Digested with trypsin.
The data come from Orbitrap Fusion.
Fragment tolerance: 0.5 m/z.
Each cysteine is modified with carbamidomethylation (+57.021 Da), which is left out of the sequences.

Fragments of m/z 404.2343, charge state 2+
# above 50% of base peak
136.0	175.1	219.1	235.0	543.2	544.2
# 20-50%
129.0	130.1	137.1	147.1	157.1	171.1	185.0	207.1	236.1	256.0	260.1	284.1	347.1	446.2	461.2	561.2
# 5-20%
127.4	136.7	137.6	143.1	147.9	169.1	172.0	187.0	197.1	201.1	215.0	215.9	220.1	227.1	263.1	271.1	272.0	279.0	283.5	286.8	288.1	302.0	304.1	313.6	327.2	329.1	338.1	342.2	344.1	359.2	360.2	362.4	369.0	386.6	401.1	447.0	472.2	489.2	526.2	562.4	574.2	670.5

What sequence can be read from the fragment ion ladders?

The precursor ion at m/z 404.2343 carries charge 2+, so its neutral mass is 806.454 Da.

y ladder, read from the C-terminal end, beginning with water plus a proton (19.018):
y1 147.1: +128.1 = K/Q
y2 260.1: +113.0 = L/I
y3 347.1: +87.0 = S
y4 446.2: +99.1 = V
y5 561.2: +115.0 = D
Last y ion to whole peptide (MH+): 246.3 = a gap that may be D + M, or F + V, or M(+15.99) + V (this step gives no order)

What the steps support is {246.3}DVSL(K/Q); they leave the rest open. Leu and Ile weigh the same, so both are written L.

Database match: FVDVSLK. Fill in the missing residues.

The gap of 246.3 is FV, calculated 246.137.
The peptide's calculated mass is 806.454 Da.

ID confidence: 95%
Fragment matches:
129.0	y(1)-H2O
147.1	y(1)
219.1	a(2)
260.1	y(2)
344.1	b(3)-H2O
347.1	y(3)
446.2	y(4)
447.0	y(4) isotope
461.2	b(4)
561.2	y(5)
562.4	y(5) isotope